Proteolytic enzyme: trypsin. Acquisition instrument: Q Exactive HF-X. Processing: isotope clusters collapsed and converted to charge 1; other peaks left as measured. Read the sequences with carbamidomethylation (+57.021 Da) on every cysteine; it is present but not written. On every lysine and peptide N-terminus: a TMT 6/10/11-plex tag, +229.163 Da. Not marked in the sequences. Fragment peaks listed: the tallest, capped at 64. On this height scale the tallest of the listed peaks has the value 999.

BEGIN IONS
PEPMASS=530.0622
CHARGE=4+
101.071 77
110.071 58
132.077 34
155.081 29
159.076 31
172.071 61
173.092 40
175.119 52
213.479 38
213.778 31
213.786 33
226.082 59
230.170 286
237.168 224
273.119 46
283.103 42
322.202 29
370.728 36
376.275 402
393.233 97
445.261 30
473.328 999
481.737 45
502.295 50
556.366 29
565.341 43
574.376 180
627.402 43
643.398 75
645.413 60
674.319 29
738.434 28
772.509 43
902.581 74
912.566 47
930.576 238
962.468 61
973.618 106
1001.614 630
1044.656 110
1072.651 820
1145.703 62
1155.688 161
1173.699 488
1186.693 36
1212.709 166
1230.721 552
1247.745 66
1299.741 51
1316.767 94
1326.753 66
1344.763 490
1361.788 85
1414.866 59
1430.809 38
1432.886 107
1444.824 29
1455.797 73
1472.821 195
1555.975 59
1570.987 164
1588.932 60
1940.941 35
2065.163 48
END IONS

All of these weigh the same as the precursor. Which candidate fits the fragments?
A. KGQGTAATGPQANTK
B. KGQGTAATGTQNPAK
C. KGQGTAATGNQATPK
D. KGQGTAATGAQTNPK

Candidate C, KGQGTAATGNQATPK.

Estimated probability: 99%
Fragment assignments:
101.071 → Q immonium
155.081 → internal-TA-H2O
159.076 → internal-GT
172.071 → internal-GN
173.092 → internal-TA
230.170 → tag ion
237.168 → y2^2+
273.119 → internal-TGN
376.275 → y1
473.328 → y2
556.366 → y3-H2O
574.376 → y3
627.402 → y4-H2O
645.413 → y4
772.509 → b3
902.581 → a5
912.566 → b5-H2O
930.576 → b5
973.618 → a6
1001.614 → b6
1044.656 → a7
1072.651 → b7
1145.703 → a8
1155.688 → b8-H2O
1173.699 → b8
1212.709 → b9-H2O
1230.721 → b9
1316.767 → a10
1326.753 → b10-H2O
1344.763 → b10
1444.824 → a11
1455.797 → b11-NH3
1472.821 → b11